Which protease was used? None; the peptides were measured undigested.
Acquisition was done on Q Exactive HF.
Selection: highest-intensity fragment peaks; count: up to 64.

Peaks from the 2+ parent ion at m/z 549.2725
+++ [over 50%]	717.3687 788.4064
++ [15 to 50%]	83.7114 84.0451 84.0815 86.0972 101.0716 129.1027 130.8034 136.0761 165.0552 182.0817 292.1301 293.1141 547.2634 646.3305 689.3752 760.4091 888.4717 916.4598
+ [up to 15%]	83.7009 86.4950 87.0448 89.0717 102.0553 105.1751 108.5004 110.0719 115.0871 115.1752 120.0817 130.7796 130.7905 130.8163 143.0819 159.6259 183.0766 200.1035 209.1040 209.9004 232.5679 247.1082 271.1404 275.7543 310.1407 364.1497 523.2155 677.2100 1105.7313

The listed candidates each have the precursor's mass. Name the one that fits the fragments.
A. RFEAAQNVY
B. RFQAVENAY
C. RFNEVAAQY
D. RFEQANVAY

(C)
Totals of matched b and y ions: 2 for A, 2 for B, 7 for C and 2 for D.

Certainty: confident
Interpreted peaks: 182.0817 [y1], 310.1407 [y2], 547.2634 [b4], 646.3305 [b5], 717.3687 [b6], 788.4064 [b7], 916.4598 [b8], 292.1301 [y2-H2O], 293.1141 [y2-NH3], 364.1497 [y3-NH3], 689.3752 [a6], 760.4091 [a7], 888.4717 [a8], 115.0871 [int AA-CO], 143.0819 [int AA], 200.1035 [int AQ], 271.1404 [int AAQ], 84.0451 [immonium E-H2O], 101.0716 [immonium Q], 102.0553 [immonium E], 120.0817 [immonium F], 136.0761 [immonium Y]